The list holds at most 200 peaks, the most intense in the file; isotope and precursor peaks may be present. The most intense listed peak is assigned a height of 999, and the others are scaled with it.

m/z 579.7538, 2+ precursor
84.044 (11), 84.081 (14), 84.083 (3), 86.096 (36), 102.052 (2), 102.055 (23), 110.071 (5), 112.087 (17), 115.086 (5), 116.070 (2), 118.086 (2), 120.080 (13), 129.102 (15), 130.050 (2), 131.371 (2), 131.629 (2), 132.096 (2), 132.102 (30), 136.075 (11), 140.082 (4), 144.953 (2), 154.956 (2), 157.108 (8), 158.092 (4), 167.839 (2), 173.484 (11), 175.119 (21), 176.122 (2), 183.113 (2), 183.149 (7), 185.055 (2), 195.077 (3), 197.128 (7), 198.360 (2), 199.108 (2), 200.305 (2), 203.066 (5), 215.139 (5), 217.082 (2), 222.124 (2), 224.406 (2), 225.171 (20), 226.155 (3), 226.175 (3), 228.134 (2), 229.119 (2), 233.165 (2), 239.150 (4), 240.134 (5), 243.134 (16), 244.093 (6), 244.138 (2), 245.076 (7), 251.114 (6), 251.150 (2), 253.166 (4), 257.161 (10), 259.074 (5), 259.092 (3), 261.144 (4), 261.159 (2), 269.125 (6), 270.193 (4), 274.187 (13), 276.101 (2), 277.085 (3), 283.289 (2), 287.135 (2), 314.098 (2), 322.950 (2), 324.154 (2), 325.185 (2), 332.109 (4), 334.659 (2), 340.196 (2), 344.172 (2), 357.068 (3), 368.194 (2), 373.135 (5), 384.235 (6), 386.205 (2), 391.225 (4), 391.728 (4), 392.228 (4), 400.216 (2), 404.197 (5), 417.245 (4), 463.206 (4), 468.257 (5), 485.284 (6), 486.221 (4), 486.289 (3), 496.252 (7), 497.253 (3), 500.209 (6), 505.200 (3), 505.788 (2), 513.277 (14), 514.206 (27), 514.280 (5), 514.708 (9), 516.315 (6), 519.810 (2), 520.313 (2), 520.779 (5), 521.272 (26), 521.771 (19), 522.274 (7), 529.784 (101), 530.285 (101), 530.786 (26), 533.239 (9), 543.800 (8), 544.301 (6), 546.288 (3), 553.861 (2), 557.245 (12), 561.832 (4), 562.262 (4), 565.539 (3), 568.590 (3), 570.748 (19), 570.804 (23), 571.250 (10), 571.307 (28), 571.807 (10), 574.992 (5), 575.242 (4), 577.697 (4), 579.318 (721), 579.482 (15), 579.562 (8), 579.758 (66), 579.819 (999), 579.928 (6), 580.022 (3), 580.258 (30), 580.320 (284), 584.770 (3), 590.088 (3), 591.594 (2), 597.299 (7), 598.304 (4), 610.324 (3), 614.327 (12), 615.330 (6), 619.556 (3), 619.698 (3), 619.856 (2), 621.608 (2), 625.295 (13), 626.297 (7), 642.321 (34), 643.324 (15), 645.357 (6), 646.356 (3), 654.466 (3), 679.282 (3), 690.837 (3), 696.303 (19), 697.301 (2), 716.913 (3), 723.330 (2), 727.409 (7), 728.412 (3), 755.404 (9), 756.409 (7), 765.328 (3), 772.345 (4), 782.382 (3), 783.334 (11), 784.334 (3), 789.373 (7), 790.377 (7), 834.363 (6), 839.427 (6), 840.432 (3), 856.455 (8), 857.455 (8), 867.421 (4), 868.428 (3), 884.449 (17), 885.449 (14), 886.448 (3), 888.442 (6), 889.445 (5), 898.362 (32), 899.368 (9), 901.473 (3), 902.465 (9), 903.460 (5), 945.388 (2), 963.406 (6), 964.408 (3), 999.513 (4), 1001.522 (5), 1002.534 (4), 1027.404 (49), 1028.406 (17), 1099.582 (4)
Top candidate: KQM[+15.9949]EYSDEL
Probability correct: 0.99
Next best: none
PTMs: oxidation on M3
Elemental formula: C48H75N11O20S
Mass error: +1.7 ppm
Intensity explained: 13%
Bonds covered: 7 of 8
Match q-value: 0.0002
Protein: Ubiquitin-like-conjugating enzyme ATG3 (ATG3, Q9NT62)
Protein positions: 86-94
Residues whose order the peaks leave open: K1-Q2
Labelled peaks: 132.102: y1, 261.144: y2, 463.206: y4, 257.161: b2, 404.197: b3, 533.239: b4, 696.303: b5, 783.334: b6, 898.362: b7, 1027.404: b8, 514.206: b8(2+), 243.134: y2-H2O, 239.150: b2-H2O, 240.134: b2-NH3, 340.196: b3-CH4SO, 679.282: b5-NH3, 765.328: b6-H2O, 834.363: b7-CH4SO, 963.406: b8-CH4SO, 505.200: b8-H2O(2+), 570.748: prec-H2O(2+), 579.758: prec(2+), 314.098: SDE-H2O internal, 332.109: SDE internal, 84.044: immonium E-H2O, 84.081: immonium K-NH3, 86.096: immonium L/I, 102.055: immonium E, 136.075: immonium Y, 244.138: y2-H2O isotope, 514.708: b8(2+) isotope, 571.250: prec-H2O(2+) isotope, 697.301: b5 isotope, 784.334: b6 isotope, 899.368: b7 isotope, 964.408: b8-CH4SO isotope, 1028.406: b8 isotope
Likely interfering peptide: RINEEIERV, 2+, precursor 579.32. Ions: 118.086: y1, 270.193: b2, 274.187: y2, 384.235: b3, 513.277: b4, 516.315: y4, 642.321: b5, 645.357: y5, 755.404: b6, 884.449: b7, 888.442: y7, 1001.522: y8

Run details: Taxonomy: Homo sapiens. Experimental condition: run type: fraction series; strain: SK-N-MC expressing HLA-A*02:01; material: cells; health: Ewing sarcoma; treatment: interferon gamma; dose: 100 IU/mL; time: 24 h; extract: HLA class I peptides (bb7.2 immunoprecipitation); fraction: 5. Data were acquired on peptides that had not been treated with a protease. Fragmentation by HCD; spectra measured on Orbitrap Fusion.